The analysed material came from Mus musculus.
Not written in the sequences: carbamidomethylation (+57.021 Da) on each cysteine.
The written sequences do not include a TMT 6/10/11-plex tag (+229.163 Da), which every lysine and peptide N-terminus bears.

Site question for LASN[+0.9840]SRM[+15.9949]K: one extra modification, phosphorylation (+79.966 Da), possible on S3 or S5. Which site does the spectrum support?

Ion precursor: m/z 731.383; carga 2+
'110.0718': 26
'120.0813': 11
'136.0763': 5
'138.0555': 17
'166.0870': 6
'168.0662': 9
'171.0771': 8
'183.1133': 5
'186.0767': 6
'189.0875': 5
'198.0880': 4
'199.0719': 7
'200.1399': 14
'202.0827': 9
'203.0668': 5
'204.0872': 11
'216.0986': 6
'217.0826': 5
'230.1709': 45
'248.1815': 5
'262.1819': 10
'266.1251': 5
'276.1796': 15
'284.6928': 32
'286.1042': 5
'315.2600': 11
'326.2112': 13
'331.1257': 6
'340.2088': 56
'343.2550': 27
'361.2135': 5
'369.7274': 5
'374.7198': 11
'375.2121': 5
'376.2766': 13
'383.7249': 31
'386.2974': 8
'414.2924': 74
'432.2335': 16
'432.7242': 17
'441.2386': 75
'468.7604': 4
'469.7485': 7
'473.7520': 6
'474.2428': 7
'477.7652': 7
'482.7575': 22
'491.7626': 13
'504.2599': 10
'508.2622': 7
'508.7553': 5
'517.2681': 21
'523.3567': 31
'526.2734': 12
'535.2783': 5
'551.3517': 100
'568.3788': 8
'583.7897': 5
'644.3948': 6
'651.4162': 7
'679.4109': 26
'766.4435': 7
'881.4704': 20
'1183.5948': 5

y4(2+) at 383.7249, y5(2+) at 441.2386 and y5 at 881.4704 will fit S3 but will not fit S5. The modification is assigned to S3: LAS[+79.9663]N[+0.9840]SRM[+15.9949]K.

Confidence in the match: near certain
Identified fragments:
| m/z | ion |
|---|---|
| 376.28 | y1 +K |
| 679.41 | y3 +RM[+15.9949] |
| 766.44 | y4 +S |
| 383.72 | y4(2+) |
| 881.47 | y5 +N[+0.9840] |
| 441.24 | y5(2+) |
| 343.26 | b1 +L |
| 414.29 | b2 +A |
| 374.72 | y4-H2O(2+) |
| 375.21 | y4-NH3(2+) |
| 432.23 | y5-H2O(2+) |
| 432.72 | y5-NH3(2+) |
| 315.26 | a1 |
| 386.30 | a2 |
| 230.17 | cleaved tag |